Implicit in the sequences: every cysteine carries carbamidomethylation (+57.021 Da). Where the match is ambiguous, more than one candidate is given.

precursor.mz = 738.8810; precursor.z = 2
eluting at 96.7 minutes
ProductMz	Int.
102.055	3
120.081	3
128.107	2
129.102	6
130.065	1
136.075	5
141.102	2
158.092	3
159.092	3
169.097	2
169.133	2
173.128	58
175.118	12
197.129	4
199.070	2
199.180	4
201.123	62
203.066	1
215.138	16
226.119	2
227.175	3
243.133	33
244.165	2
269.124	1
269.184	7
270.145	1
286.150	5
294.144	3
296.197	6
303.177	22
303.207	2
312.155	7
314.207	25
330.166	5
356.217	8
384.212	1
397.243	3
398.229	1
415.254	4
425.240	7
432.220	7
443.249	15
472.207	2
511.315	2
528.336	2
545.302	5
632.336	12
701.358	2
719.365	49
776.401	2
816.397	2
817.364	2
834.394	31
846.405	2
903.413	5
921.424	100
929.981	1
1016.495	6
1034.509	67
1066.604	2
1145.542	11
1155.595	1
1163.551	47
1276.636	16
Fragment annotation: 102.055 immonium E, 158.092 y1-NH3, 173.128 a2, 175.118 y1, 199.180 internal-LL-CO, 201.123 b2, 203.066 internal-SD, 215.138 internal-LE-CO, 227.175 internal-LL, 243.133 internal-LE, 286.150 y2-NH3, 296.197 b3-H2O, 303.177 y2, 312.155 internal-ELS-H2O, 314.207 b3, 330.166 internal-ELS, 356.217 internal-LLE, 415.254 a4, 425.240 b4-H2O, 432.220 y3, 443.249 b4, 545.302 y4, 632.336 y5, 701.358 y6-H2O, 719.365 y6, 817.364 y7-NH3, 834.394 y7, 903.413 y8-H2O, 921.424 y8, 1016.495 y9-H2O, 1034.509 y9, 1145.542 y10-H2O, 1163.551 y10, 1276.636 y11
Candidates:
1) SLLELSDSSLEQR | confident, 99%
Modifications: none; Cleavages seen: 11 of 12; Species: Mytilus edulis

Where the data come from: Sample: Mytilus edulis. The proteins underwent trypsin digestion. Spectra from Q Exactive.